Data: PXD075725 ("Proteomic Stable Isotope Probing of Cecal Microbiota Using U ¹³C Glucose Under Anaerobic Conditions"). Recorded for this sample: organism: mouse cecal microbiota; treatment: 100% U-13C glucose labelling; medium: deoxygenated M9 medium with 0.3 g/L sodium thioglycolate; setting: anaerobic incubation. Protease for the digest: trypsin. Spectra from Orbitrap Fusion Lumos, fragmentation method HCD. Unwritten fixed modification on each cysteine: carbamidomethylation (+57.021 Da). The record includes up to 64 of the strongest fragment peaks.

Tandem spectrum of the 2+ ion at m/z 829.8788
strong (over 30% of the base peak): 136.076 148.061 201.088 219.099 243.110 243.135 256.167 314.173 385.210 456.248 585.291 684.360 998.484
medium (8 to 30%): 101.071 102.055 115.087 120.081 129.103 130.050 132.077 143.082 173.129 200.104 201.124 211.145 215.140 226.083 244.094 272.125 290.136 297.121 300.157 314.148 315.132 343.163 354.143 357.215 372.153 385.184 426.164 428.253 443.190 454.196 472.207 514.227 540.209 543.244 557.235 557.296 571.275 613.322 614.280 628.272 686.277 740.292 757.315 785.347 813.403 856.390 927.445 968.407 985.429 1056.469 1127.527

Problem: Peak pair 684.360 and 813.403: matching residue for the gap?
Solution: The residue mass of glutamate (E) is 129.043, which matches the gap of 129.043.

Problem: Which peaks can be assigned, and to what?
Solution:
148.061  y1
219.099  y2
290.136  y3
143.082  b2
256.167  b3
385.210  b4
456.248  b5
585.291  b6
684.360  b7
813.403  b8
927.445  b9
998.484  b10
1127.527  b11
130.050  y1-18
201.088  y2-18
272.125  y3-18
514.227  y5-18
1056.469  y10-18
115.087  a2
357.215  a4
428.253  a5
557.296  a6
200.104  int. QA
215.140  int. LE-28
226.083  int. EN-18
243.110  int. NQ
243.135  int. LE
244.094  int. EN
297.121  int. ENA-18
300.157  int. AEV
314.148  int. NQA
314.173  int. ALE
315.132  int. ENA
343.163  int. VEN
354.143  int. ENQ-18
372.153  int. ENQ
385.184  int. NQAA
443.190  int. AENQ
472.207  int. EVEN
101.071  immonium Q
102.055  immonium E

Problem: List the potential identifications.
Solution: AALEAEVENAENQAAE [99%]

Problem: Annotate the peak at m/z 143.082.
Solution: The ion at m/z 143.082 is b2, corresponding to the first 2 residues (AA), charge 1+.

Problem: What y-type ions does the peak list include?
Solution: y1, y2 and y3.

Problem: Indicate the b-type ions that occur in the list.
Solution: b2, b3, b4, b5, b6, b7, b8, b9, b10 and b11.

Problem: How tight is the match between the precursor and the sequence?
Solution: Since the calculated m/z is 829.8788, the error works out to 0.0 ppm.